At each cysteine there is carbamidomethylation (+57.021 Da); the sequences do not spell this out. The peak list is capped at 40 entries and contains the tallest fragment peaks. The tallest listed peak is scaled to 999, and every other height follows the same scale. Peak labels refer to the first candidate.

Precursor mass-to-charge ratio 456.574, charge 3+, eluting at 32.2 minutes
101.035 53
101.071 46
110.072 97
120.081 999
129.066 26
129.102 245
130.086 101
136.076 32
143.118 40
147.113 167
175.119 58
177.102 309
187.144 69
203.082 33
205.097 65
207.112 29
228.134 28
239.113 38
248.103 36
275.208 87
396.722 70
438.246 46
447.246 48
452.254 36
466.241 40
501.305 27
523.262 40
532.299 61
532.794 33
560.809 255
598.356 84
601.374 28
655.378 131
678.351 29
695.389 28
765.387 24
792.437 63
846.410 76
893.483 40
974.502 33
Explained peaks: y1 at 147.113, y2 at 275.208, y4 at 501.305, y5 at 598.356, y6 at 655.378, y7 at 792.437, y7++ at 396.722, y8 at 893.483, y8++ at 447.246, y10++ at 532.299, y11++ at 560.809, b1 at 101.035, b2 at 248.103, y1-H2O at 129.102, y1-NH3 at 130.086, int. FG-CO at 177.102, int. FG at 205.097, int. GGI at 228.134, int. TH at 239.113, int. PPEK at 452.254, imm. H at 110.072, imm. F at 120.081
Shortlist:
1. (carb)-GFGGITHGPPEKK - 99%
Modifications: carbamylation on the N-terminus; Chemical formula: C61H94N18O18; Monoisotopic mass: 1366.6993 Da; Share of listed intensity explained: 81%; Bond coverage: 10 of 12; Source protein: Very long-chain specific acyl-CoA dehydrogenase, mitochondrial (ACADVL, P49748); Position in protein: 287-299; Organism: Homo sapiens; Observed mass: 1366.700 Da

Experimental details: Sample species: Homo sapiens. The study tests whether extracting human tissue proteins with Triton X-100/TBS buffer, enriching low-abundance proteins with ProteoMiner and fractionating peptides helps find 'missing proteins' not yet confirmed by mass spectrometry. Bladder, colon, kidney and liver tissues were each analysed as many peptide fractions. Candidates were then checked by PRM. The sample: material: liver tissue; method: LC-MS/MS, Q Exactive HF. Peptides were produced with trypsin as the protease. Fragmentation was carried out by HCD.